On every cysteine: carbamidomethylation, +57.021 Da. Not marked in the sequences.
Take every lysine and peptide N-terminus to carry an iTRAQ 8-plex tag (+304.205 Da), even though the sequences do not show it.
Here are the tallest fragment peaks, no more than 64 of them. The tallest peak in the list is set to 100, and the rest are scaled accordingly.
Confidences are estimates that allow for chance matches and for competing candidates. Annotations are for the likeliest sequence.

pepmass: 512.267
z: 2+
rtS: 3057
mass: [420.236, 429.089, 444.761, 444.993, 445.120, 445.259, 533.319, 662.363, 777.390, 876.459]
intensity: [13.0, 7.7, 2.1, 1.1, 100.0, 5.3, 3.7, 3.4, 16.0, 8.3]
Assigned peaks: no assignments
Top candidate: unidentified

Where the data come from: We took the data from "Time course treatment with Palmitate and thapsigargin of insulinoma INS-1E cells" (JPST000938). This one is from Rattus rattus. Sample details: material: INS-1E insulinoma cells; strain: INS-1E. Protein digestion was performed with trypsin. The mass spectrometer used was LTQ Orbitrap Velos, with HCD as the fragmentation method.